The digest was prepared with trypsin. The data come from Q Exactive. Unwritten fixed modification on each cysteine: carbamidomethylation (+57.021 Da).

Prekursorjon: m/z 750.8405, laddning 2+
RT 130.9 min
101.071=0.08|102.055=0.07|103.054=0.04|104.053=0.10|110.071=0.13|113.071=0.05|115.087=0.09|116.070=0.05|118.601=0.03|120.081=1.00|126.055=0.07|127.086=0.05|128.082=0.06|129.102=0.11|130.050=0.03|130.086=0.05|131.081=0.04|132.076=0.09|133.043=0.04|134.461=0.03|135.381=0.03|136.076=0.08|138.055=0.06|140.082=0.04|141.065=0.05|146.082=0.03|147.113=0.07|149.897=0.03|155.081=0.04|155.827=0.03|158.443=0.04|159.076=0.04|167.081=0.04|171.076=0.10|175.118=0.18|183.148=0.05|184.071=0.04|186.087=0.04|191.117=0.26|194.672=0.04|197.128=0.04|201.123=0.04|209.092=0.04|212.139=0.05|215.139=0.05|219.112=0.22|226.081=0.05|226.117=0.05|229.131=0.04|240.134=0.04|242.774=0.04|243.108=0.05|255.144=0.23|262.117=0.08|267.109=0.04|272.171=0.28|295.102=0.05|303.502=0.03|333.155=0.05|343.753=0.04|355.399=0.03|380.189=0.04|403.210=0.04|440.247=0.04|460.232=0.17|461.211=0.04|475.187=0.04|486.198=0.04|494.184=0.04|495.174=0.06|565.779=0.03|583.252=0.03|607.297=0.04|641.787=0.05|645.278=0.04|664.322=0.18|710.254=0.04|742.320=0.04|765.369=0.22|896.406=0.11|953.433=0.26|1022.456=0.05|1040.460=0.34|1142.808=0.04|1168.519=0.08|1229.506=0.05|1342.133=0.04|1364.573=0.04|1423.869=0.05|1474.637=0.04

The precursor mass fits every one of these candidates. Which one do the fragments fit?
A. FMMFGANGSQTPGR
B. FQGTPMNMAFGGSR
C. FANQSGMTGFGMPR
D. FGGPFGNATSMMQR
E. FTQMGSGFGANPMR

Candidate C. How many b and y ions does each candidate match? 1 for A, 3 for B, 16 for C, 2 for D and 2 for E.

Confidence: high
Interpreted peaks: 175.118 y1 | 272.171 y2 | 403.210 y3 | 460.232 y4 | 607.297 y5 | 664.322 y6 | 765.369 y7 | 896.406 y8 | 953.433 y9 | 1040.460 y10 | 1168.519 y11 | 641.787 y12++ | 219.112 b2 | 333.155 b3 | 461.211 b4 | 1229.506 b12 | 255.144 y2-NH3 | 1022.456 y10-H2O | 191.117 a2 | 742.320 prec-NH3++ | 131.081 internal-TG-CO | 141.065 internal-TG-H2O | 159.076 internal-TG | 186.087 internal-AN | 243.108 internal-NQ | 262.117 internal-GFG | 101.071 imm. Q | 104.053 imm. M | 120.081 imm. F